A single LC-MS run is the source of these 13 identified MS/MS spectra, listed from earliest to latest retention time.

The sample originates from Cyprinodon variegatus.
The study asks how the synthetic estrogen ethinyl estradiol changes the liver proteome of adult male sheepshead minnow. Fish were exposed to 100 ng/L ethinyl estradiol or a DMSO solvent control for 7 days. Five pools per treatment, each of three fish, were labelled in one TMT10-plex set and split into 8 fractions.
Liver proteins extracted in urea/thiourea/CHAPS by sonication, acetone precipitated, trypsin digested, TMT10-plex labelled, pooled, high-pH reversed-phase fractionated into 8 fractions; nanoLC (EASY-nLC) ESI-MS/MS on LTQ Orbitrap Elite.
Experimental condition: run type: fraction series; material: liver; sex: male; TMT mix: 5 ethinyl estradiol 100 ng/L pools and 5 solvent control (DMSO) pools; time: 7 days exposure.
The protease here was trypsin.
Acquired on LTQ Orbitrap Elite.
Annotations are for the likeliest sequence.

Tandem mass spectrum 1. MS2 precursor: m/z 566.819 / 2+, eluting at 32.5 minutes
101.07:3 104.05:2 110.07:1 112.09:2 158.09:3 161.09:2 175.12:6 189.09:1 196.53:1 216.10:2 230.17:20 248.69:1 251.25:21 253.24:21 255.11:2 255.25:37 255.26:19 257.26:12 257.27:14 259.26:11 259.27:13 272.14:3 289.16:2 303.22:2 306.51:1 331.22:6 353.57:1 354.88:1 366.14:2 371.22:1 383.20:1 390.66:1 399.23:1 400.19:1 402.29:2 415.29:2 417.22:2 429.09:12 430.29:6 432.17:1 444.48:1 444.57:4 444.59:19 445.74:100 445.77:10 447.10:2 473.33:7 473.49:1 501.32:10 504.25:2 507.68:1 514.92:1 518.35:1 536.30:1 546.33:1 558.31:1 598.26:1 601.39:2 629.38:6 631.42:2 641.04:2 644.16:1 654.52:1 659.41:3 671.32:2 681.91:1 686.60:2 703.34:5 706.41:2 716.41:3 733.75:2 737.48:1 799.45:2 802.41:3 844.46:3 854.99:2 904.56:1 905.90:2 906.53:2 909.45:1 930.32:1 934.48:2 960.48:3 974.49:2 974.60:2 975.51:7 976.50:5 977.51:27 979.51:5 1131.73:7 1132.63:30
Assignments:
101.07: imm Q
112.09: imm R-NH3
158.09: y1-NH3
175.12: y1
230.17: whole tag
272.14: y2-NH3
289.16: y2
303.22: a1
331.22: b1
400.19: y3-NH3
402.29: a2
417.22: y3
430.29: b2
473.33: a3
501.32: b3
504.25: y4
558.31: p-NH3²⁺
601.39: a4
629.38: b4
703.34: y6
716.41: b5
802.41: y7
1132.63: p
Call: (tmt)-TVAQSQNR
Reliability: highly likely
Close rivals: none close
Molecular formula: C43[13C]4H82N15[15N]O16 | Theoretical neutral mass: 1131.6199 Da | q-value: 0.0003 | Order not fixed by the main ion series: none

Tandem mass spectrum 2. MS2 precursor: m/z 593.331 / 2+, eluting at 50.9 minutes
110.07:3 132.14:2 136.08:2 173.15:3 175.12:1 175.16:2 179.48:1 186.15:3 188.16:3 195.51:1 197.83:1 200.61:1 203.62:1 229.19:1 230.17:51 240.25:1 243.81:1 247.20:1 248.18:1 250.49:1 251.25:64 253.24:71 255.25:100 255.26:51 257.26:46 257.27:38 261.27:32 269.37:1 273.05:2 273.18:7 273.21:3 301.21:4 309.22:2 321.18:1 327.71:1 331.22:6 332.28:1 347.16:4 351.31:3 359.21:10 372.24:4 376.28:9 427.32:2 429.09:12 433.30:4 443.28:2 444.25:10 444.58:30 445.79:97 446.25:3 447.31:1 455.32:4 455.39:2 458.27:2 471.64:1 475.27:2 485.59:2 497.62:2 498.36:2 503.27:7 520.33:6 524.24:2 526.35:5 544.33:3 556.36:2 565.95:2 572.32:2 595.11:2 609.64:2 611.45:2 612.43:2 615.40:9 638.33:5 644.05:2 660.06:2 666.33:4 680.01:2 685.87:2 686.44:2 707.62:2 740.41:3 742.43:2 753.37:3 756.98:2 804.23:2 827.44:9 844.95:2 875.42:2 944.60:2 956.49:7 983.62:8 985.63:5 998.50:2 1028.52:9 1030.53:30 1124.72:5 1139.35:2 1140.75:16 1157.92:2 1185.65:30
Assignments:
136.08: imm Y
230.17: whole tag
331.22: a1
359.21: b1
376.28: y1
433.30: y2
446.25: b2
475.27: a3
503.27: b3
520.33: y3
638.33: a4
666.33: b4
740.41: y5
753.37: b5
827.44: y6
1185.65: p
Call: (tmt)-ESGYSGK(tmt)
Reliability: highly likely
Close rivals: none close
Molecular formula: C46[13C]8H86N10[15N]2O17 | Theoretical neutral mass: 1184.6443 Da | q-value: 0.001 | Order not fixed by the main ion series: none

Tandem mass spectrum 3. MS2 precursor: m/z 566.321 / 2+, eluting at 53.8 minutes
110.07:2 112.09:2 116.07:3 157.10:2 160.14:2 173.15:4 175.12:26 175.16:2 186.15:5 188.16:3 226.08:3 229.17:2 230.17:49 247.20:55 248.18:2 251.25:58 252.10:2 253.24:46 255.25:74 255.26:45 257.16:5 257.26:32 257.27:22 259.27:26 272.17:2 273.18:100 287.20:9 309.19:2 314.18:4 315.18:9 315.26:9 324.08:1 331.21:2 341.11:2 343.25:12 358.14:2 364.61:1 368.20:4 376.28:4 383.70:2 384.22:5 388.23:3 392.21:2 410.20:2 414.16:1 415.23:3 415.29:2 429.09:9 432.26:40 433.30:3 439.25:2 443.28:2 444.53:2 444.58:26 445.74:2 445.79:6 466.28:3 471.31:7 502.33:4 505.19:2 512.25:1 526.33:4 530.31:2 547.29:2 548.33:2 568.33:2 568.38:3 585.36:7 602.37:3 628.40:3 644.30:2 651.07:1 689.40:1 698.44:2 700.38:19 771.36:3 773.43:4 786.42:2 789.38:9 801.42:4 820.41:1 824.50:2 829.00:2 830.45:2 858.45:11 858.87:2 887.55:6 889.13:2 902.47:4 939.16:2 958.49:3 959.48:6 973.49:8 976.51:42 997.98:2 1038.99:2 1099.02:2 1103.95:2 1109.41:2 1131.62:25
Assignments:
112.09: imm R-NH3
175.12: y1
230.17: whole tag
257.16: y2-NH3
314.18: y3-NH3
315.26: a1
331.21: y3
343.25: b1
415.23: y4-NH3
432.26: y4
471.31: b2
547.29: y5
568.33: b3-NH3
585.36: b3
644.30: y6-NH3
700.38: b4
773.43: a5
789.38: y7
801.42: b5
830.45: a6
858.45: b6
Call: (tmt)-IQNDTGVR
Reliability: almost certain
Close rivals: none close
Molecular formula: C44[13C]4H83N14[15N]O16 | Theoretical neutral mass: 1130.6247 Da | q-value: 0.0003 | Order not fixed by the main ion series: none

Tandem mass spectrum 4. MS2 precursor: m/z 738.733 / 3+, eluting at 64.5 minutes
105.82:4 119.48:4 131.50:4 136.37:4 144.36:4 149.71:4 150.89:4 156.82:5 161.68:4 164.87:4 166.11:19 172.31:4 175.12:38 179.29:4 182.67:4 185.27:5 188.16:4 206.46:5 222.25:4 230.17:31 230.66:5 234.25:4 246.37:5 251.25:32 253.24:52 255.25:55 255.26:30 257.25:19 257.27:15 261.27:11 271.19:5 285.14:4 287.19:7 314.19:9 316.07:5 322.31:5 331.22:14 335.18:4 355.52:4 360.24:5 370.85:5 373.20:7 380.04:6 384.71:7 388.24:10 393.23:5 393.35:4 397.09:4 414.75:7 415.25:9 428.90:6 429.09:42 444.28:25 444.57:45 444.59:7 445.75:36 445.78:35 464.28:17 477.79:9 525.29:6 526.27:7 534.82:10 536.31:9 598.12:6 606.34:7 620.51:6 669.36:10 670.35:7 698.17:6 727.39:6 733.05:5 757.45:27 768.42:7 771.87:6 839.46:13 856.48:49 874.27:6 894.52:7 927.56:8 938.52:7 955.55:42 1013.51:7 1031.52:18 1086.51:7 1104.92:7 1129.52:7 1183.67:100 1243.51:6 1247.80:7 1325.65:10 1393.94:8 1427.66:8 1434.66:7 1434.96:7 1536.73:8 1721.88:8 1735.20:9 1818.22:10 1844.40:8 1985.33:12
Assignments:
166.11: y2²⁺
175.12: y1
230.17: whole tag
314.19: y2-NH3
331.22: y2
335.18: b4-NH3²⁺
373.20: y6²⁺
384.71: b5-NH3²⁺
393.23: b5²⁺
525.29: y4-H2O
526.27: y4-NH3
534.82: b8²⁺
669.36: b4-NH3
727.39: y6-H2O
733.05: p-NH3³⁺
768.42: b5-NH3
839.46: b6-NH3
856.48: b6
927.56: a7
938.52: b7-NH3
955.55: b7
1013.51: y9-H2O
1031.52: y9
1129.52: y10-NH3
1183.67: b9
Call: (tmt)-DRGQVAVLDATNTTPDRR
Reliability: highly likely
Close rivals: none close
Molecular formula: C88[13C]4H157N30[15N]O32 | Theoretical neutral mass: 2213.1715 Da | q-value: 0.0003 | Order not fixed by the main ion series: D1-V5, A10-N12, T13-D16

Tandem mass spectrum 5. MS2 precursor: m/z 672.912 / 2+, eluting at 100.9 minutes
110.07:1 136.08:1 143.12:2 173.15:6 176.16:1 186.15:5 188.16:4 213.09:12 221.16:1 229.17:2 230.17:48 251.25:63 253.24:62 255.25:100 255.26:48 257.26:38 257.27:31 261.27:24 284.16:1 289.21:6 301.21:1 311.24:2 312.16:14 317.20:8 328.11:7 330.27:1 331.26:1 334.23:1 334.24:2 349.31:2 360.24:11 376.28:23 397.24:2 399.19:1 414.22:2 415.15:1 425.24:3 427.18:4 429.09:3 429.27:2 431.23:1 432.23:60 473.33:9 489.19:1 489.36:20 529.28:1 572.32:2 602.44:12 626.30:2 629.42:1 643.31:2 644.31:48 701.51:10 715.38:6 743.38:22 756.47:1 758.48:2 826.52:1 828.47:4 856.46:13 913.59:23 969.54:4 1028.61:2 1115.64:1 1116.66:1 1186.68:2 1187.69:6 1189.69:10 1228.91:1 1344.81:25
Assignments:
230.17: whole tag
289.21: a1
312.16: int. PDV
317.20: b1
328.11: int. DPD
376.28: y1
414.22: b2-H2O
425.24: int. PDVI
427.18: int. DPDV
432.23: b2
489.36: y2
529.28: b3
602.44: y3
626.30: b4-H2O
644.31: b4
701.51: y4
715.38: a5
743.38: b5
828.47: a6
856.46: b6
913.59: y6
969.54: b7
1028.61: y7
1344.81: p
Call: (tmt)-SDPDVILK(tmt)
Reliability: almost certain
Close rivals: none close
Molecular formula: C55[13C]8H107N11[15N]2O18 | Theoretical neutral mass: 1343.8066 Da | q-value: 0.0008 | Order not fixed by the main ion series: none

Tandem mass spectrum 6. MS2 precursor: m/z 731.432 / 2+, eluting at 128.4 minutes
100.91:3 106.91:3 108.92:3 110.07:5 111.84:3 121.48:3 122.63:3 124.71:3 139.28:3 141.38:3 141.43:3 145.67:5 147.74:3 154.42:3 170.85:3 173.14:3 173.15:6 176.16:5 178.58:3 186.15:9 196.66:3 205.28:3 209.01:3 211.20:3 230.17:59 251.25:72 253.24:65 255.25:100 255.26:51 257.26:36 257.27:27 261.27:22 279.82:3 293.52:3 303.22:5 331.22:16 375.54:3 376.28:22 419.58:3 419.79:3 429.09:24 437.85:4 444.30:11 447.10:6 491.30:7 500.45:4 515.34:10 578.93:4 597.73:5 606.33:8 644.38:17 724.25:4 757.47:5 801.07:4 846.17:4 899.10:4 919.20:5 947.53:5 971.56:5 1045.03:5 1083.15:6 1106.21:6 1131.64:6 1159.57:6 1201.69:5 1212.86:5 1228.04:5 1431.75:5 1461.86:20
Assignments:
230.17: whole tag
303.22: a1
331.22: b1
376.28: y1
444.30: b2
491.30: y2
515.34: b3
606.33: y3
644.38: b4
757.47: b5
947.53: y6
971.56: b7
1461.86: p
Call: (tmt)-TLAELVDDK(tmt)
Reliability: almost certain
Close rivals: none close
Molecular formula: C59[13C]8H114N12[15N]2O21 | Theoretical neutral mass: 1460.8492 Da | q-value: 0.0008 | Order not fixed by the main ion series: none

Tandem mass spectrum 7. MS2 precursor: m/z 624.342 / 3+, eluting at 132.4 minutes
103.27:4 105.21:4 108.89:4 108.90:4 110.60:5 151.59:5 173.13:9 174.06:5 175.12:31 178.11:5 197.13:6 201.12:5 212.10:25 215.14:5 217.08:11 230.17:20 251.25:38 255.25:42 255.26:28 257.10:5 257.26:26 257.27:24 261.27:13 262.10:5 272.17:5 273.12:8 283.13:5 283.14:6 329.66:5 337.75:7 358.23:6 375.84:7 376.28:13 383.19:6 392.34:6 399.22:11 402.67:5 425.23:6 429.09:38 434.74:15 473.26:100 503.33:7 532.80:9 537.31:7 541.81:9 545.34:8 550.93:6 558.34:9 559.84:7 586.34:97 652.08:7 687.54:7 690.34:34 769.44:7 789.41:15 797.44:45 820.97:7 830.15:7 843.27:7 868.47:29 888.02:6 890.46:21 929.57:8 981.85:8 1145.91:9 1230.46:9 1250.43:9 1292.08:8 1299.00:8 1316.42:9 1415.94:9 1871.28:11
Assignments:
175.12: y1
230.17: whole tag
273.12: y2-NH3
283.14: int. PNA
358.23: b1
473.26: b2
558.34: a3
586.34: b3
690.34: y6
769.44: a5
789.41: y7
797.44: b5
868.47: b6
890.46: y8
Call: (tmt)-QDLPNALTVSELADR
Reliability: almost certain
Close rivals: none close
Molecular formula: C77[13C]4H136N21[15N]O28 | Theoretical neutral mass: 1869.9999 Da | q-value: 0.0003 | Order not fixed by the main ion series: P4-N5, S10-D14

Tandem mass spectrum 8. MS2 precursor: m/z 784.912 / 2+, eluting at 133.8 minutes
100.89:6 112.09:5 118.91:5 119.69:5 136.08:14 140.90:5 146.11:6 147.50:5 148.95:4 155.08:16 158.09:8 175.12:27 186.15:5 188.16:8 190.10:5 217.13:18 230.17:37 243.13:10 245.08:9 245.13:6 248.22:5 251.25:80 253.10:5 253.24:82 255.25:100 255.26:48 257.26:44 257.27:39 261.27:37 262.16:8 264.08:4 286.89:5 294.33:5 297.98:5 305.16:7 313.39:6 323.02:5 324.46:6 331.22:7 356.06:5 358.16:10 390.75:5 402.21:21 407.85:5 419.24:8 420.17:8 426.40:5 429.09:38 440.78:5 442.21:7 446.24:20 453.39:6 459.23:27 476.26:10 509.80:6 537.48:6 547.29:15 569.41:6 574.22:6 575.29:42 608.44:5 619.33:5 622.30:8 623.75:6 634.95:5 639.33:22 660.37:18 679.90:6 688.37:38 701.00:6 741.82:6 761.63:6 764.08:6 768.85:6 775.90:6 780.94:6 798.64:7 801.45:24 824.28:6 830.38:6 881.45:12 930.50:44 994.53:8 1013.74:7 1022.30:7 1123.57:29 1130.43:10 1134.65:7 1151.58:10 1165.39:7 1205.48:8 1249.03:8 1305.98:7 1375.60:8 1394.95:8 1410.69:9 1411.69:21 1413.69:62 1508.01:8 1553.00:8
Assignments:
112.09: imm R-NH3
136.08: imm Y
158.09: y1-NH3
175.12: y1
230.17: whole tag
305.16: y2-NH3
331.22: b1
358.16: int. DEI
402.21: y3-NH3
419.24: y3
446.24: b2
459.23: y4-NH3
476.26: y4
547.29: a3
575.29: b3
622.30: y5-NH3
639.33: y5
660.37: a4
688.37: b4
775.90: p-H2O²⁺
801.45: b5
881.45: y7
930.50: b6
994.53: y8
1123.57: y9
Call: (tmt)-TDEIIEYGPFR
Reliability: almost certain
Close rivals: none close
Molecular formula: C69[13C]4H110N15[15N]O22 | Theoretical neutral mass: 1567.8085 Da | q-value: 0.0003 | Order not fixed by the main ion series: P9-F10

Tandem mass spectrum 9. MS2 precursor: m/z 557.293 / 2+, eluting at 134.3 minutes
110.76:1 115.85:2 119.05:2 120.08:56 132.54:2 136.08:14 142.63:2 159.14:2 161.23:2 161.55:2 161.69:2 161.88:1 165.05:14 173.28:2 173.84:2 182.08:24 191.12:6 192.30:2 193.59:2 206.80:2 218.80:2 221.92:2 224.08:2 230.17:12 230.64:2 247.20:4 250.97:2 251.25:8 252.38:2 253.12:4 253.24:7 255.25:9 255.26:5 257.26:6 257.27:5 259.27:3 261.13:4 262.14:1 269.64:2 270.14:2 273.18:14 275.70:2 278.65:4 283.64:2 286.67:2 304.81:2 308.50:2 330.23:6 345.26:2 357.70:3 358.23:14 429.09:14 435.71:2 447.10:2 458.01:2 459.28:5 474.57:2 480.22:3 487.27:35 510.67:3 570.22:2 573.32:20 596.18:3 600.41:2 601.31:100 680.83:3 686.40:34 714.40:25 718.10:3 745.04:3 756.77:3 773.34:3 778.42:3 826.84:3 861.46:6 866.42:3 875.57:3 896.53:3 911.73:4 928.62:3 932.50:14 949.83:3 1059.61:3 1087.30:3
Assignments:
120.08: imm F
136.08: imm Y
182.08: y1
230.17: whole tag
253.12: y2
330.23: a1
358.23: b1
459.28: a2
487.27: b2
573.32: a3
601.31: b3
686.40: a4
714.40: b4
861.46: b5
932.50: b6
Call: (tmt)-QENIFAY
Reliability: almost certain
Close rivals: none close
Molecular formula: C49[13C]4H77N10[15N]O15 | Theoretical neutral mass: 1112.5705 Da | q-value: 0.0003 | Order not fixed by the main ion series: none

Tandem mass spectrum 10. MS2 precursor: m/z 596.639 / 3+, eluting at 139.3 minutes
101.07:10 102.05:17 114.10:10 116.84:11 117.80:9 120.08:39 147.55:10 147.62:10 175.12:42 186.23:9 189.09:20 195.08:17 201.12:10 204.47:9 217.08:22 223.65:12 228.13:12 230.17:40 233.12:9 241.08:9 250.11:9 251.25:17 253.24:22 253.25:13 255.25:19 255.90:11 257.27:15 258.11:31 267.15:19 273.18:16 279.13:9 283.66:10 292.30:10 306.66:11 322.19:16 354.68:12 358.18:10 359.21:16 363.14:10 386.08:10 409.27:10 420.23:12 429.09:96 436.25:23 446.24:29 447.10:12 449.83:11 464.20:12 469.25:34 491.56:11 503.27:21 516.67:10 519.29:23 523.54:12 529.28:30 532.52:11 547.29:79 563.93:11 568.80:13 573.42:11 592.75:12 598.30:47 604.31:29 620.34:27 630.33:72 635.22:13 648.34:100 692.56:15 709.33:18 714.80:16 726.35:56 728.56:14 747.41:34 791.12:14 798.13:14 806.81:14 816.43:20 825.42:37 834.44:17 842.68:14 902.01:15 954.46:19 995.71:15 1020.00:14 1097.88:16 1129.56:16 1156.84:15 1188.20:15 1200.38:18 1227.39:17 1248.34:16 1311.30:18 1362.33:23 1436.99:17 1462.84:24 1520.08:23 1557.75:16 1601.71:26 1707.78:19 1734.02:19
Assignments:
101.07: imm Q
102.05: imm E
120.08: imm F
175.12: y1
230.17: whole tag
322.19: y2
354.68: y5-H2O²⁺
359.21: b1
446.24: b2
469.25: y3
519.29: a3
529.28: b3-H2O
547.29: b3
598.30: y4
620.34: a4
630.33: b4-H2O
648.34: b4
709.33: y5-NH3
726.35: y5
747.41: b5
816.43: b6-H2O
825.42: y6
834.44: b6
954.46: y7
Call: (tmt)-ESTTVSEVQEFFR
Reliability: almost certain
Close rivals: none close
Molecular formula: C76[13C]4H123N18[15N]O27 | Theoretical neutral mass: 1786.8940 Da | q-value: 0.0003 | Order not fixed by the main ion series: none

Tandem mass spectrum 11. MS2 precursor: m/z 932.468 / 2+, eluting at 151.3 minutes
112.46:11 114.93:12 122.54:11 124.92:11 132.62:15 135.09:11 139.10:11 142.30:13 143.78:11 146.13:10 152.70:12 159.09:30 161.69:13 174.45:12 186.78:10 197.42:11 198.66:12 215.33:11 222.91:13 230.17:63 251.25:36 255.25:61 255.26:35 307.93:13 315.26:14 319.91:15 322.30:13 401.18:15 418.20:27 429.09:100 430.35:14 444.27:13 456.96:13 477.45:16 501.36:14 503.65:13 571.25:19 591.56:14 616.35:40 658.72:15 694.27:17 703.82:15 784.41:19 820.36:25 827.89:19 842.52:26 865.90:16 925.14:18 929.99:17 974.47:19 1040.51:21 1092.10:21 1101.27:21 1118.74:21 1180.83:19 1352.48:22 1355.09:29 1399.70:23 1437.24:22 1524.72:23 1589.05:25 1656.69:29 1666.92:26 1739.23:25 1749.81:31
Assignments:
159.09: imm W
230.17: whole tag
315.26: a1
401.18: y4-NH3
418.20: y4
616.35: b4
820.36: y7
842.52: b6
Call: (tmt)-LTGDILSDWSEGEGR
Reliability: highly likely
Close rivals: none close
Molecular formula: C77[13C]4H127N20[15N]O29 | Theoretical neutral mass: 1862.9213 Da | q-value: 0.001 | Order not fixed by the main ion series: L1-D4, S7-D8, W9-E11, G12-R15

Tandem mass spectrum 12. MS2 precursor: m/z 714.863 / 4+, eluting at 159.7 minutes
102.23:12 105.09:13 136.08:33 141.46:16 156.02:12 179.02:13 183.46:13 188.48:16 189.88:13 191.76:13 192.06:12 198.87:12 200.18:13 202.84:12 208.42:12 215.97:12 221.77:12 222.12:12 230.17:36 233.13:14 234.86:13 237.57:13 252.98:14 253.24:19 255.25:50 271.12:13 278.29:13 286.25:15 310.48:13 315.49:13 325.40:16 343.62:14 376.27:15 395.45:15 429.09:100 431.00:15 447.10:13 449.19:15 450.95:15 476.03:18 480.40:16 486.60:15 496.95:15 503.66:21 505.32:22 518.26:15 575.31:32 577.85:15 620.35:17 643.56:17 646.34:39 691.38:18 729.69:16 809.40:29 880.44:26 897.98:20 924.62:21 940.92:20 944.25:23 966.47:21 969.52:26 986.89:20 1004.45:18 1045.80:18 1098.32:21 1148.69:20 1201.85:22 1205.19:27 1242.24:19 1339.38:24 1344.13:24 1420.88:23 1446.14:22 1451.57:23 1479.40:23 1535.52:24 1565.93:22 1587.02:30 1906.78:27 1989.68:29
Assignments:
136.08: imm Y
230.17: whole tag
376.27: y1
505.32: y2
575.31: b3
620.35: y3
646.34: b4
691.38: y4
809.40: b5
880.44: b6
Call: (tmt)-DVMAYANEGDSSLPYPIIADEK(tmt)
Reliability: highly likely
Close rivals: none close
Molecular formula: C121[13C]8H200N26[15N]2O42S | Theoretical neutral mass: 2855.4305 Da | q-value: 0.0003 | Order not fixed by the main ion series: D1-M3, N7-I18

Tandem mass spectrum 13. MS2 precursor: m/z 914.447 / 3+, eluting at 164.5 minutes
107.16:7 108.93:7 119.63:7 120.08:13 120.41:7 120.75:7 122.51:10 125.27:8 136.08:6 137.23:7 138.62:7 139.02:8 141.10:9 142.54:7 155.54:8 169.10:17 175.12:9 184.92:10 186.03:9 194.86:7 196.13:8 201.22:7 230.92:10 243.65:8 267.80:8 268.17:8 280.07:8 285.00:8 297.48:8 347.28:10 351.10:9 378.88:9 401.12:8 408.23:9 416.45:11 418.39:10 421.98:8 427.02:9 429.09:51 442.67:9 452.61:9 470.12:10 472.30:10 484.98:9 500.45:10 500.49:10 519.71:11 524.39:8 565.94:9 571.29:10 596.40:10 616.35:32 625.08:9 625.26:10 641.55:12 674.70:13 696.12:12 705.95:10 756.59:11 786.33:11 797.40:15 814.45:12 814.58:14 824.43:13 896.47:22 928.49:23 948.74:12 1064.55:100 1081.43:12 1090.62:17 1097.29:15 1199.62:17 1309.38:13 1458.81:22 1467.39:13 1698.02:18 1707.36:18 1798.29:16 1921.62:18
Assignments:
120.08: imm F
136.08: imm Y
175.12: y1
268.17: int. PAV
472.30: b2
616.35: b4
797.40: y7
814.45: b6
896.47: y8
928.49: b7
1064.55: y10
Call: (tmt)-LESGPTNVGDEFSDPAVMSYLGAR
Reliability: highly likely
Close rivals: none close
Molecular formula: C116[13C]4H186N29[15N]O41S | Theoretical neutral mass: 2740.3217 Da | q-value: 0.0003 | Order not fixed by the main ion series: L1-E2, S3-G4, P5-T6, V8-D14, P15-A16, M18-A23